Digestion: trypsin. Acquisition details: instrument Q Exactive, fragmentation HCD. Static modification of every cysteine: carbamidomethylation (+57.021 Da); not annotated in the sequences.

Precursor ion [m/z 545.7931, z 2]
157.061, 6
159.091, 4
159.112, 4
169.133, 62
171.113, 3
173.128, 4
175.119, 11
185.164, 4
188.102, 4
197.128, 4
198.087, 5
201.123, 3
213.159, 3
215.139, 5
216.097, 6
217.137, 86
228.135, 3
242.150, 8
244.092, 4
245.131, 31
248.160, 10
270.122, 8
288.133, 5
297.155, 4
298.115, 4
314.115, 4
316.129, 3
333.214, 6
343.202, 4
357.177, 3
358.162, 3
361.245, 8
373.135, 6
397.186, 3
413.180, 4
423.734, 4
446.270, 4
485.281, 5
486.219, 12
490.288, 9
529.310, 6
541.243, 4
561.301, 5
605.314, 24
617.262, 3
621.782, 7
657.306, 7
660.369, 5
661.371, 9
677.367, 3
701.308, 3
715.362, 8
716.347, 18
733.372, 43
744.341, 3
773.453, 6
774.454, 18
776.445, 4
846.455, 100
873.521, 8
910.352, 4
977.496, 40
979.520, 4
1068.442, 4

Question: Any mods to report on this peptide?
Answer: No modifications to list.

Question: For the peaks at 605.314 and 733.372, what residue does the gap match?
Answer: The peaks are 128.058 apart, matching glutamine (Q) with residue mass 128.059.

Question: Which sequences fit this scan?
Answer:
* IMIQDELTK	confident

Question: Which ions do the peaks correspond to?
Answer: internal-LT-H2O 197.128, internal-LT 215.139, internal-QD-CO 216.097, a2 217.137, internal-IQ 242.150, internal-QD 244.092, b2 245.131, y2 248.160, internal-IQD 357.177, internal-DEL 358.162, y3 361.245, internal-QDE 373.135, y7^2 423.734, internal-IQDE 486.219, y4 490.288, y5 605.314, y6-H2O 715.362, y6-NH3 716.347, y6 733.372, y7 846.455, y8 977.496

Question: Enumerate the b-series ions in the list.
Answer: b2.

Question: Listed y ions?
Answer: y2, y3, y4, y5, y6, y7 and y8.

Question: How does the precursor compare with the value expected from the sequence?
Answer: -2.2 ppm, based on a calculated m/z of 545.7943.

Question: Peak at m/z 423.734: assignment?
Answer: m/z 423.734 represents y7^2, namely the last 7 residues (IQDELTK), charge 2+.